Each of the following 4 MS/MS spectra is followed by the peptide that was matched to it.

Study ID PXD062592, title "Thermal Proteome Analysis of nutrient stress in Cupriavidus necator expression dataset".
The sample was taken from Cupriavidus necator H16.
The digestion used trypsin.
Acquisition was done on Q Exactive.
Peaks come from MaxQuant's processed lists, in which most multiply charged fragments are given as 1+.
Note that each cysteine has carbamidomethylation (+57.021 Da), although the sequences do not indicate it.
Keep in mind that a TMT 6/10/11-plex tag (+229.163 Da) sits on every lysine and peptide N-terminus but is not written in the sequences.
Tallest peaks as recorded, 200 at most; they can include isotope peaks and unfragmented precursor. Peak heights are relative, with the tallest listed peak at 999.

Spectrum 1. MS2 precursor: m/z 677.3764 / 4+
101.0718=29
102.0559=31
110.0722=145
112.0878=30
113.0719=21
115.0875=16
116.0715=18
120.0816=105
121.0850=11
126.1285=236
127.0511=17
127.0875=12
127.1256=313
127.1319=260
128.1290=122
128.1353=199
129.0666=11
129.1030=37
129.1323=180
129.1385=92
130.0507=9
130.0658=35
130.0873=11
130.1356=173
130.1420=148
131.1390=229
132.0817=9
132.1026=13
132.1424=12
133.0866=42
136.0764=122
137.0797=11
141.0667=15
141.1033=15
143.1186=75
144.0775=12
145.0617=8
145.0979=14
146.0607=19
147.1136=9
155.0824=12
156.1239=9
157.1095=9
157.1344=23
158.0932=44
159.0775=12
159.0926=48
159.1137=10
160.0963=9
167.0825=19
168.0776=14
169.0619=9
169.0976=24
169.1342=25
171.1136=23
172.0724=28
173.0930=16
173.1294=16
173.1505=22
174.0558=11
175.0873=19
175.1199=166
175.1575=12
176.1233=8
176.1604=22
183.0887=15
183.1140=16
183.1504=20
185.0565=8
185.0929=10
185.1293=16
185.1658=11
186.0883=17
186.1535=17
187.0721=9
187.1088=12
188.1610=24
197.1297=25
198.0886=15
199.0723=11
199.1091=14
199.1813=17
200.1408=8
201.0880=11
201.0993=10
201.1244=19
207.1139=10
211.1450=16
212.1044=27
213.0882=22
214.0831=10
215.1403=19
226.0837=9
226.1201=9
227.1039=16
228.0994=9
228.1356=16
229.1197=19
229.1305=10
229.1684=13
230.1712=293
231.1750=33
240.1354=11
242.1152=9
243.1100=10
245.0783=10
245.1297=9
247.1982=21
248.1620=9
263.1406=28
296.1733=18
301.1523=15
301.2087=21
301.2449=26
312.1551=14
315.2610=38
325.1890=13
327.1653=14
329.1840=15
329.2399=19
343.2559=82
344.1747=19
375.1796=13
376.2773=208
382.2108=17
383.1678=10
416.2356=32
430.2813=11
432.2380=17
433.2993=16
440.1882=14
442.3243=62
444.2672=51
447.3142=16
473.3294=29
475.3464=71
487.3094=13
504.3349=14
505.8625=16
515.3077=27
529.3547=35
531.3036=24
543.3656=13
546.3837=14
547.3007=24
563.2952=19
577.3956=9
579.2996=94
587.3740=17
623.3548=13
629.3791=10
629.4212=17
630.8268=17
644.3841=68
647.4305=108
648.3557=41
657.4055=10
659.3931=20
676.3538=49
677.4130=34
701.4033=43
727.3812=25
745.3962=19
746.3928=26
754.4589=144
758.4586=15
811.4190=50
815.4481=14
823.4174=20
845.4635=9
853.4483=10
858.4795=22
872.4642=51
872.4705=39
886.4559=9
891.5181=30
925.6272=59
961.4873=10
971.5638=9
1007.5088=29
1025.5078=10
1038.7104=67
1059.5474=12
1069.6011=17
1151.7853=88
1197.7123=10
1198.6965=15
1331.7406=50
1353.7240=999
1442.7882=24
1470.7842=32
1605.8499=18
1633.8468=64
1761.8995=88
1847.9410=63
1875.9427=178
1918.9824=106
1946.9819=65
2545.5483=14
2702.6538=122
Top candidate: VDAPDTFERPIYAGNAIATVK
Est. probability: 0.99
Share of listed intensity explained: 43%
Marked peaks: 127.1256 -> tag reporter, 230.1712 -> tag ion, 127.1319 -> tag reporter, 126.1285 -> tag reporter, 131.1390 -> tag reporter, 376.2773 -> y1, 128.1353 -> tag reporter, 129.1323 -> tag reporter, 1875.9427 -> b15, 130.1356 -> tag reporter, 130.1420 -> tag reporter, 136.0764 -> imm(Y), 128.1290 -> tag reporter, 647.4305 -> y4, 1918.9824 -> a16, 120.0816 -> imm(F), 129.1385 -> tag reporter, 1761.8995 -> b14, 475.3464 -> y2, 1946.9819 -> b16, 1633.8468 -> b12, 444.2672 -> b2, 231.1750 -> tag ion isotope, 1470.7842 -> b11, 102.0559 -> imm(E), 112.0878 -> imm(R-NH3), 515.3077 -> b3, 301.2449 -> a1, 727.3812 -> b5, 1442.7882 -> a11, 329.2399 -> b1, 1605.8499 -> a12, 629.4212 -> y4-H2O, 630.8268 -> b9^2+, 487.3094 -> a3, 132.1424 -> tag reporter isotope, 137.0797 -> imm(Y) isotope, 121.0850 -> imm(F) isotope, 243.1100 -> internal AGN

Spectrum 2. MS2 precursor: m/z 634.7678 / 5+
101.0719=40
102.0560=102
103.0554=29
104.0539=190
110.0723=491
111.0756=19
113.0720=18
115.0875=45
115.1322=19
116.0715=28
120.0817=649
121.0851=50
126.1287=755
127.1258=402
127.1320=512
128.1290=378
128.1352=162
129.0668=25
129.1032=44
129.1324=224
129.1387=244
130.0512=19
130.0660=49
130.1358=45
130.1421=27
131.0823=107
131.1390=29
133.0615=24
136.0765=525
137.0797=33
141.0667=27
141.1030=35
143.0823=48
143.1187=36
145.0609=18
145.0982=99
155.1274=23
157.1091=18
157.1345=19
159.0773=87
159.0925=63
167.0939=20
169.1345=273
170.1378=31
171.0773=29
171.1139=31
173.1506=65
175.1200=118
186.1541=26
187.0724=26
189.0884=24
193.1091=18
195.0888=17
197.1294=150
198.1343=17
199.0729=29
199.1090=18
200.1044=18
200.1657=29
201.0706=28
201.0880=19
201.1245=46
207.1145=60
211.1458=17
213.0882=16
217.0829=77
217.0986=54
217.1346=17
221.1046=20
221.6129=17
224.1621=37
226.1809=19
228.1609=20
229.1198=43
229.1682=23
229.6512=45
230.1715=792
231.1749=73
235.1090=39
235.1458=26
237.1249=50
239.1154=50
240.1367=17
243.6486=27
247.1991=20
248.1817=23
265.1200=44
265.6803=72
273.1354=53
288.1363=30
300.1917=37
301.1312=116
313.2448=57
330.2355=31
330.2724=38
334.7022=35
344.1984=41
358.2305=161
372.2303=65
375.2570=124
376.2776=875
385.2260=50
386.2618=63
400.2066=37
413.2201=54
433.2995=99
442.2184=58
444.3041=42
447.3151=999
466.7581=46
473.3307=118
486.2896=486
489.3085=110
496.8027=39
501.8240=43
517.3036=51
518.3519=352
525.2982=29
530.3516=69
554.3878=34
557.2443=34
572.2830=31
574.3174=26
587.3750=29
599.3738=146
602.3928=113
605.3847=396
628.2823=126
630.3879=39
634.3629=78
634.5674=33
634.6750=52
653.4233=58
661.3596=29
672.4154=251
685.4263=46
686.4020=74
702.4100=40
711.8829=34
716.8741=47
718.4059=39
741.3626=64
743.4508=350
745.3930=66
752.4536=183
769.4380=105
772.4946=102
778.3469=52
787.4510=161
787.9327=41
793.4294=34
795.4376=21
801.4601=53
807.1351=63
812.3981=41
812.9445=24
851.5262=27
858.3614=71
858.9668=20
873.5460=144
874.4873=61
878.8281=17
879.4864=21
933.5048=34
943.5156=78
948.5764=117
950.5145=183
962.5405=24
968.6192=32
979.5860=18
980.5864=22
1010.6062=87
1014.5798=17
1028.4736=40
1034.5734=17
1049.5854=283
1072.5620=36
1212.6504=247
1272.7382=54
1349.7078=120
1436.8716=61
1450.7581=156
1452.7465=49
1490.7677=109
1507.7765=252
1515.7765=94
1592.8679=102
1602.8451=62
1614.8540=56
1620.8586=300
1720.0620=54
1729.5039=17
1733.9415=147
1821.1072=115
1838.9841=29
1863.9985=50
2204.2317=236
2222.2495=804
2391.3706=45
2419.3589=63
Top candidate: QQLSTYVYHTGLIMKPVFSAAK
Est. probability: 0.99
Share of listed intensity explained: 73%
Marked peaks: 447.3151 -> y2, 376.2776 -> y1, 2222.2495 -> b15, 230.1715 -> tag ion, 126.1287 -> tag reporter, 120.0817 -> imm(F), 136.0765 -> imm(Y), 127.1320 -> tag reporter, 110.0723 -> imm(H), 486.2896 -> b2, 127.1258 -> tag reporter, 605.3847 -> y4, 128.1290 -> tag reporter, 518.3519 -> y3, 1620.8586 -> b12, 1049.5854 -> b7, 169.1345 -> internal PV-CO, 1507.7765 -> b11, 1212.6504 -> b8, 129.1387 -> tag reporter, 2204.2317 -> b15-H2O, 129.1324 -> tag reporter, 104.0539 -> imm(M), 752.4536 -> y5, 950.5145 -> b6, 128.1352 -> tag reporter, 358.2305 -> b1, 787.4510 -> b5, 1450.7581 -> b10, 197.1294 -> internal PV, 1733.9415 -> b13, 599.3738 -> b3, 1349.7078 -> b9, 948.5764 -> y7, 301.1312 -> internal YH, 1821.1072 -> y13, 602.3928 -> internal IMK, 489.3085 -> internal MK, 1490.7677 -> b11-NH3, 131.0823 -> internal TG-CO, 769.4380 -> b5-H2O, 1592.8679 -> a12, 159.0773 -> internal TG, 686.4020 -> b4, 231.1749 -> tag ion isotope, 745.3930 -> b11-H2O^2+, 1602.8451 -> b12-H2O, 1436.8716 -> y9, 207.1145 -> internal FS-CO, 653.4233 -> y8^2+, 1720.0620 -> y12, 217.0986 -> internal FS-H2O, 273.1354 -> internal YH-CO, 239.1154 -> internal HT, 237.1249 -> internal TY-CO, 121.0851 -> imm(F) isotope, 143.0823 -> internal AA, 716.8741 -> b10-H2O^2+, 201.1245 -> internal LS, 685.4263 -> internal MKPV, 130.1358 -> tag reporter, 115.0875 -> internal AA-CO, 265.1200 -> internal TY, 344.1984 -> internal PVF, 101.0719 -> imm(Q), 235.1090 -> internal FS, 224.1621 -> y2^2+, 143.1187 -> internal GL-CO, 554.3878 -> internal KPV, 137.0797 -> imm(Y) isotope, 330.2355 -> a1, 170.1378 -> internal PV-CO isotope, 171.1139 -> internal GL, 587.3750 -> y4-H2O, 171.0773 -> internal ST-H2O, 131.1390 -> tag reporter, 130.1421 -> tag reporter, 141.0667 -> internal TG-H2O, 851.5262 -> y6, 189.0884 -> internal ST, 858.9668 -> b13-NH3^2+, 221.1046 -> internal HT-H2O, 111.0756 -> imm(H) isotope, 979.5860 -> y14^2+, 198.1343 -> internal PV isotope

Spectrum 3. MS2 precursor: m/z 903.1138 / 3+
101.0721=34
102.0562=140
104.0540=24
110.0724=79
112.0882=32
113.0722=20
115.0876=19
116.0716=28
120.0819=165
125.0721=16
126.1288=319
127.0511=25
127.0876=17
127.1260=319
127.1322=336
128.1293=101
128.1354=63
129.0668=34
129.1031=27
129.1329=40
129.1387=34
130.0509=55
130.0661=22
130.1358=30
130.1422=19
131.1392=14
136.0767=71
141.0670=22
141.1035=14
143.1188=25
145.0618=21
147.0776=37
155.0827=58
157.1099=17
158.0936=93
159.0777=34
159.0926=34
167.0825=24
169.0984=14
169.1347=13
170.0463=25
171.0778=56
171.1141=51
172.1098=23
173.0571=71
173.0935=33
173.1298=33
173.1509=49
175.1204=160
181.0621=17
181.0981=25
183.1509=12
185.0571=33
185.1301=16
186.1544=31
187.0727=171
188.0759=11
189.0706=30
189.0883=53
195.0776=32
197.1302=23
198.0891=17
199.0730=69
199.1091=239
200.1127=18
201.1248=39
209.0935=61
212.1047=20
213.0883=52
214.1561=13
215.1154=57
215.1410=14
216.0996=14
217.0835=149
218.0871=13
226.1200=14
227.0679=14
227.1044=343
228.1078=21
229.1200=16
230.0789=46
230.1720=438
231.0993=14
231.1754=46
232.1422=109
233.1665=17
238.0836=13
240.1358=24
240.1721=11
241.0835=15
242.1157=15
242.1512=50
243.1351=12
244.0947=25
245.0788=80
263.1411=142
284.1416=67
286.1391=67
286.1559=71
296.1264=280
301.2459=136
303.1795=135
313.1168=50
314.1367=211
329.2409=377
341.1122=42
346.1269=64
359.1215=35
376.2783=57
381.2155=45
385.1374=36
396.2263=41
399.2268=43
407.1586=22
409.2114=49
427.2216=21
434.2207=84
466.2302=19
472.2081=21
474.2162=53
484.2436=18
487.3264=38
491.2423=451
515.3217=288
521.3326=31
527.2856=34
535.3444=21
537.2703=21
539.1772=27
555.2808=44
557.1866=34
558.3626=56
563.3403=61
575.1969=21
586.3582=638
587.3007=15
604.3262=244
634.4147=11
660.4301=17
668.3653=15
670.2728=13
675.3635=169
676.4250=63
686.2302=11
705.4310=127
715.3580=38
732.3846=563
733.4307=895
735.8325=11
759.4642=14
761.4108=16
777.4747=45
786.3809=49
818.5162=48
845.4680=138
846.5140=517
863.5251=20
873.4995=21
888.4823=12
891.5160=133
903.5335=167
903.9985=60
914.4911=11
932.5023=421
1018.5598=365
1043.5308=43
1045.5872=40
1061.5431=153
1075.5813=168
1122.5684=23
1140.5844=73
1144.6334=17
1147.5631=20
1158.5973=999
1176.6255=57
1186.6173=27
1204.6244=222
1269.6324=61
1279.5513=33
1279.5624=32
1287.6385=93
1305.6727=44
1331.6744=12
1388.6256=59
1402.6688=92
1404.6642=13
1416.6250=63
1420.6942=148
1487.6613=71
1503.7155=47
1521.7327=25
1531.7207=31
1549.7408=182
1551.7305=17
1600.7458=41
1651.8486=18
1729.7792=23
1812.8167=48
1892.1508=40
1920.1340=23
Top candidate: VWAFLGDGETDEPESLGAIGMAGR
Est. probability: 0.99
Share of listed intensity explained: 80%
Marked peaks: 1158.5973 -> y12, 733.4307 -> b4, 586.3582 -> b3, 732.3846 -> y8, 846.5140 -> b5, 491.2423 -> y5, 230.1720 -> tag ion, 932.5023 -> y10, 329.2409 -> b1, 1018.5598 -> b7, 227.1044 -> internal EP, 127.1322 -> tag reporter, 127.1260 -> tag reporter, 126.1288 -> tag reporter, 515.3217 -> b2, 296.1264 -> internal PES-H2O, 604.3262 -> y6, 199.1091 -> internal EP-CO, 1204.6244 -> b9, 314.1367 -> internal PES, 1549.7408 -> b12, 187.0727 -> internal GE, 675.3635 -> y7, 1075.5813 -> b8, 120.0819 -> imm(F), 175.1204 -> y1, 1061.5431 -> y11, 217.0835 -> internal TD, 1420.6942 -> b11, 102.0562 -> imm(E), 845.4680 -> y9, 301.2459 -> a1, 303.1795 -> y3, 705.4310 -> a4, 232.1422 -> y2, 128.1293 -> tag reporter, 158.0936 -> y1-NH3, 1287.6385 -> y13, 1402.6688 -> y14, 434.2207 -> y4, 245.0788 -> internal DE, 1140.5844 -> y12-H2O, 173.0571 -> internal GD, 286.1559 -> y3-NH3, 199.0730 -> internal TD-H2O, 286.1391 -> internal LGD, 346.1269 -> internal ETD, 128.1354 -> tag reporter, 1269.6324 -> y13-H2O, 209.0935 -> internal EP-H2O, 1176.6255 -> a9, 215.1154 -> y2-NH3, 558.3626 -> a3, 474.2162 -> y5-NH3, 189.0883 -> internal TD-CO, 213.0883 -> internal ET-H2O, 171.1141 -> internal LG, 242.1512 -> internal LGA, 818.5162 -> a5, 1503.7155 -> y15, 230.0789 -> internal GDG, 231.1754 -> tag ion isotope, 1305.6727 -> b10, 555.2808 -> internal PESLGA, 1043.5308 -> y11-H2O, 129.1329 -> tag reporter, 201.1248 -> internal SL, 487.3264 -> a2, 715.3580 -> y8-NH3, 359.1215 -> internal GDGE, 129.1387 -> tag reporter, 129.0668 -> internal GA, 159.0926 -> imm(W), 101.0721 -> internal GA-CO, 159.0777 -> internal GE-CO, 173.1298 -> internal SL-CO, 112.0882 -> imm(R-NH3), 1531.7207 -> b12-H2O, 189.0706 -> internal GM, 130.1358 -> tag reporter, 1186.6173 -> b9-H2O, 143.1188 -> internal LG-CO, 104.0540 -> imm(M), 427.2216 -> internal PESL, 145.0618 -> internal GD-CO, 228.1078 -> internal EP isotope, 130.1422 -> tag reporter, 484.2436 -> internal PESLG, 200.1127 -> internal EP-CO isotope, 157.1099 -> y1-H2O, 185.1301 -> internal AI, 587.3007 -> y6-NH3, 131.1392 -> tag reporter, 227.0679 -> internal DE-H2O, 231.0993 -> internal ET, 218.0871 -> internal TD isotope, 188.0759 -> internal GE isotope, 914.4911 -> y10-H2O

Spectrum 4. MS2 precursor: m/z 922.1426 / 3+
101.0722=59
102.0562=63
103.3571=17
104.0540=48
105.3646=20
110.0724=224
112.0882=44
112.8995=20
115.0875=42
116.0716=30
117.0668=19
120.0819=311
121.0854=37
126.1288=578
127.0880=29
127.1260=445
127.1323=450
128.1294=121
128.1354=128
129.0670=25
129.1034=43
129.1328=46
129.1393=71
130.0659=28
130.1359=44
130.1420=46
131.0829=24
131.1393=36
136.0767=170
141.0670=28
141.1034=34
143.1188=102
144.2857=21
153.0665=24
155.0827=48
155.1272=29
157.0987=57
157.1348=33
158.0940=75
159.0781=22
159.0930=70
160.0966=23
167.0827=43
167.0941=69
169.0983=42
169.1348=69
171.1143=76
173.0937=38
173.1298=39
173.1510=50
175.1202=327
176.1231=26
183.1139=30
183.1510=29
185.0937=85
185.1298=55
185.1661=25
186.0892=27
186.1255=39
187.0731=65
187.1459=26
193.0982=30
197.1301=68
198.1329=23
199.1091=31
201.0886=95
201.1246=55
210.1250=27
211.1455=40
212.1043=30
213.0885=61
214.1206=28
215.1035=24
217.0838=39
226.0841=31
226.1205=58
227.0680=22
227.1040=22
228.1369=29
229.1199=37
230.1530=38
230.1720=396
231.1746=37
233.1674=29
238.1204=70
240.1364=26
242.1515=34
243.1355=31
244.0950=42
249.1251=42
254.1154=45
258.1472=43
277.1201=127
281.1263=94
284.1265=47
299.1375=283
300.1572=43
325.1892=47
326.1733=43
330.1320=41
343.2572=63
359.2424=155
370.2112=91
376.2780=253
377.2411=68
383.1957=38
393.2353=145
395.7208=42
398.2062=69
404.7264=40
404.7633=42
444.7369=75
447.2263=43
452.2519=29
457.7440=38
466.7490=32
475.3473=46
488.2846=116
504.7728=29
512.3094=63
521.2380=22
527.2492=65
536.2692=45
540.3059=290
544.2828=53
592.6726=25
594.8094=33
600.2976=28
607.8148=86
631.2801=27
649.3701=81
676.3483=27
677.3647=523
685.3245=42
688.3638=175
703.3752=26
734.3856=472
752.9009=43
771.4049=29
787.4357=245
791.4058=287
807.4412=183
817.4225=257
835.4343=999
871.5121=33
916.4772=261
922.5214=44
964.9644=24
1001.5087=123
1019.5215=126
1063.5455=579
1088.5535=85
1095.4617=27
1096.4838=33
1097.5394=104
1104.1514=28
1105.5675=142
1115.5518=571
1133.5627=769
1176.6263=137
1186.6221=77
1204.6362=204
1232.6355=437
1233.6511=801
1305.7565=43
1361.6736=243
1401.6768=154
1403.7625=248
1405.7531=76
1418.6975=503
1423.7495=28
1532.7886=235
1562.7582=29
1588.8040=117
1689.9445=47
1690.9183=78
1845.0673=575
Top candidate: YFHGTPSNVEGIGIFEVAEEALR
Est. probability: 0.99
Share of listed intensity explained: 76%
Marked peaks: 835.4343 -> b5, 1233.6511 -> y11, 1133.5627 -> b8, 1063.5455 -> y9, 126.1288 -> tag reporter, 1115.5518 -> b8-H2O, 677.3647 -> b3, 1418.6975 -> b11, 734.3856 -> b4, 127.1323 -> tag reporter, 127.1260 -> tag reporter, 1232.6355 -> b9, 230.1720 -> tag ion, 175.1202 -> y1, 120.0819 -> imm(F), 540.3059 -> b2, 791.4058 -> y22^3+, 299.1375 -> internal PSN, 916.4772 -> y8, 817.4225 -> b5-H2O, 1403.7625 -> y13, 787.4357 -> y7, 1361.6736 -> b10, 110.0724 -> imm(H), 1204.6362 -> a9, 807.4412 -> y15-H2O^2+, 688.3638 -> y6, 136.0767 -> imm(Y), 359.2424 -> y3, 1401.6768 -> b11-NH3, 393.2353 -> b1, 1105.5675 -> a8, 1176.6263 -> y10, 128.1354 -> tag reporter, 277.1201 -> internal FE, 1019.5215 -> b7, 1001.5087 -> b7-H2O, 128.1294 -> tag reporter, 1588.8040 -> b13, 488.2846 -> y4, 143.1188 -> internal GI-CO, 201.0886 -> internal AE, 281.1263 -> internal PSN-H2O, 607.8148 -> b9-H2O^2+, 185.0937 -> internal PS, 649.3701 -> a3, 171.1143 -> internal GI, 158.0940 -> y1-NH3, 129.1393 -> tag reporter, 398.2062 -> internal PSNV, 527.2492 -> internal PSNVE, 187.0731 -> internal EG, 512.3094 -> a2, 102.0562 -> imm(E), 157.0987 -> internal PS-CO, 201.1246 -> internal VE-CO, 185.1298 -> internal AL, 129.1328 -> tag reporter, 130.1420 -> tag reporter, 130.1359 -> tag reporter, 112.0882 -> imm(R-NH3), 447.2263 -> internal GIFE, 167.0827 -> internal PS-H2O, 300.1572 -> internal EGI, 249.1251 -> internal FE-CO, 330.1320 -> internal AEE, 186.1255 -> internal NV-CO, 173.0937 -> internal AE-CO, 457.7440 -> b6-H2O^2+, 121.0854 -> imm(F) isotope, 231.1746 -> tag ion isotope, 229.1199 -> internal VE, 131.1393 -> tag reporter, 157.1348 -> internal AL-CO, 466.7490 -> b6^2+, 199.1091 -> internal TP, 228.1369 -> internal GIG, 214.1206 -> internal NV, 141.0670 -> internal GT-H2O, 600.2976 -> y5-NH3, 176.1231 -> y1 isotope, 131.0829 -> internal GT-CO, 159.0781 -> internal GT